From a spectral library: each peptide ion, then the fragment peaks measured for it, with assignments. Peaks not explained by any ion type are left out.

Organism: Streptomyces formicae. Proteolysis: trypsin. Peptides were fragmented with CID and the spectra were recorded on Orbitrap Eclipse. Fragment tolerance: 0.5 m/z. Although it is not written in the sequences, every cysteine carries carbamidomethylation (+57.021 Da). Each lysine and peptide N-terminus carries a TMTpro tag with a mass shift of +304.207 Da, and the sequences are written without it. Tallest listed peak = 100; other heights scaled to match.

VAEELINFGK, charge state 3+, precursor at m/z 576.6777
328.19 3 y3++
385.20 21 y4++
404.31 1 b1
423.73 27 b5++
441.77 5 y5++
451.30 17 y1
452.21 4 y1 isotope
471.23 3 b6-H2O++
480.28 79 b6++
508.34 100 y2
509.29 16 y2 isotope
537.32 27 b7++
604.31 2 b3
610.79 90 b8++
639.30 12 b9++
655.43 29 y3
656.39 5 y3 isotope
733.41 11 b4
734.41 3 b4 isotope
752.43 13 y4-NH3
753.37 3 y4-NH3 isotope
769.44 23 y4
770.44 6 y4 isotope
846.48 32 b5
847.41 8 b5 isotope
865.55 4 y5-NH3
959.54 19 b6
960.59 7 b6 isotope
Certainty: very strong, 99%

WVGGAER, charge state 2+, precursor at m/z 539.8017
175.11 25 y1
287.13 6 y2-NH3
463.23 9 a1
489.22 23 y5
491.27 48 b1
530.91 52 precursor-H2O++
588.29 35 y6
590.29 28 b2
647.39 14 b3
704.40 21 b4
775.40 39 b5
876.44 7 a6
904.51 100 b6
905.55 6 b6 isotope
Certainty: very strong, 99%

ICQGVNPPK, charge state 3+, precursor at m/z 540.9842
274.61 10 y2++
323.23 100 y3++
380.27 57 y4++
382.19 11 b4++
418.30 10 b1
431.72 45 b5++
451.36 9 y1
458.21 4 y6++
488.74 33 b6++
548.39 36 y2
549.36 8 y2 isotope
645.45 43 y3
646.44 8 y3 isotope
706.37 5 b3
759.47 15 y4
760.50 3 y4 isotope
763.36 12 b4
862.50 35 b5
863.43 12 b5 isotope
976.49 40 b6
977.52 13 b6 isotope
Certainty: very strong, 99%